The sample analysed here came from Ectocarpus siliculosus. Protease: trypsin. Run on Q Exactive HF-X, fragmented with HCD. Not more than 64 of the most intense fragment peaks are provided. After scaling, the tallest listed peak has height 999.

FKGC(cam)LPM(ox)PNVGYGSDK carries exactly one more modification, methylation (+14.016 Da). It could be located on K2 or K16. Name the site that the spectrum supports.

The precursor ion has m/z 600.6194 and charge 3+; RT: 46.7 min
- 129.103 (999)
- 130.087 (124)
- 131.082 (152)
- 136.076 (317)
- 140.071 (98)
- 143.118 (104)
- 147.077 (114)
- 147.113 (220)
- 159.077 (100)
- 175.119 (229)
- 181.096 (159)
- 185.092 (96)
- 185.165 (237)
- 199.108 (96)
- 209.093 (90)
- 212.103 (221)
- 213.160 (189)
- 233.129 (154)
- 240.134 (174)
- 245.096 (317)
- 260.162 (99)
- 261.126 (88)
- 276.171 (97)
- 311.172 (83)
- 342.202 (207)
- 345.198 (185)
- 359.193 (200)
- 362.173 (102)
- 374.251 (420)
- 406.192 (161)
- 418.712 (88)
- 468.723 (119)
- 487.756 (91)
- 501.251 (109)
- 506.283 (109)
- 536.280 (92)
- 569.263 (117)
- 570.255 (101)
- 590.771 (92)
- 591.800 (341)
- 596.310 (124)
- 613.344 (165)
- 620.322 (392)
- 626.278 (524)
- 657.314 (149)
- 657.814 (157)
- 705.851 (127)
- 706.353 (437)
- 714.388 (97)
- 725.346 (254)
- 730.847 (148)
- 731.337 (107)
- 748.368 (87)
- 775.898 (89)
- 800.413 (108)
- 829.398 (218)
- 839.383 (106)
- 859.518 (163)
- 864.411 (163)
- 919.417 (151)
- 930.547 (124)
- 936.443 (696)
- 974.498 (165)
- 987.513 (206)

Localized to K2: FK(me)GC(cam)LPM(ox)PNVGYGSDK. The evidence from b_5 at 620.322, y_6 at 626.278 and y_9 at 936.443 fits K2 and not K16.

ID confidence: 0.99
Labelled peaks:
129.103: y_1-18
130.087: y_1-17
136.076: imm Y
147.113: y_1
311.172: internal PNV
359.193: b_6^2+
406.192: y_4
468.723: y_9^2+
569.263: y_5
590.771: y_11^2+
620.322: b_5
626.278: y_6
725.346: y_7
800.413: b_7-64
839.383: y_8
864.411: b_7
919.417: y_9-17
936.443: y_9